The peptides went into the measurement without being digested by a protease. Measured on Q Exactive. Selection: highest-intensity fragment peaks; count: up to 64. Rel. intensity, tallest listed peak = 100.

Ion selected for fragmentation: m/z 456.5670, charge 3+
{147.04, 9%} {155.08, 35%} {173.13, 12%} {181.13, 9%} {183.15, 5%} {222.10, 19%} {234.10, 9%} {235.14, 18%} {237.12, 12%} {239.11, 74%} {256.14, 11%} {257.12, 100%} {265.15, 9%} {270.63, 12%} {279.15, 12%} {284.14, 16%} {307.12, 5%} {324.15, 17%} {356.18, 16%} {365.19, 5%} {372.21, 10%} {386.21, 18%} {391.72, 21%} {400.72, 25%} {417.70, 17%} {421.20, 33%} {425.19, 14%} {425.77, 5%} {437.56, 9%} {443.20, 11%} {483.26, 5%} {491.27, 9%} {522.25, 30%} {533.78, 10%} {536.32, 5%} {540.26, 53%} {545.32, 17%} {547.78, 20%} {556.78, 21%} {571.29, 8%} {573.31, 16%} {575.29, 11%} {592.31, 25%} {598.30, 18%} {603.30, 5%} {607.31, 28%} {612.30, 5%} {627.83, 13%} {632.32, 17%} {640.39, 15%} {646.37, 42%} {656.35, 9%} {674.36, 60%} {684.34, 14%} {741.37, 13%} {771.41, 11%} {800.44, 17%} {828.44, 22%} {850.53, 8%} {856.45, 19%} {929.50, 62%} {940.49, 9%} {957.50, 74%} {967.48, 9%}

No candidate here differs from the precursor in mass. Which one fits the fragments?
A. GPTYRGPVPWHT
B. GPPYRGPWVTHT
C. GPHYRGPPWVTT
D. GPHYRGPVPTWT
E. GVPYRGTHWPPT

A, which is GPTYRGPVPWHT. The b and y ions that match come to 12 for A, 4 for B, 2 for C, 2 for D and 1 for E.

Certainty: high
Fragment matches: 257.12 is y2+; 239.11 is y2-H2O+; 540.26 is y4+; 155.08 is b2+; 421.20 is int PWH; 522.25 is y4-H2O+; 607.31 is y10++; 828.44 is b8+; 556.78 is y9++; 222.10 is y3++; 598.30 is y10-H2O++; 800.44 is a8+; 324.15 is int WH; 632.32 is b6+; 284.14 is int PW; 356.18 is b7-H2O++; 684.34 is precursor++; 425.19 is y3-H2O+; 270.63 is y4++; 279.15 is b5-H2O++; 443.20 is y3+; 256.14 is int PW-CO; 575.29 is b5+; 437.56 is y11+++; 365.19 is b7++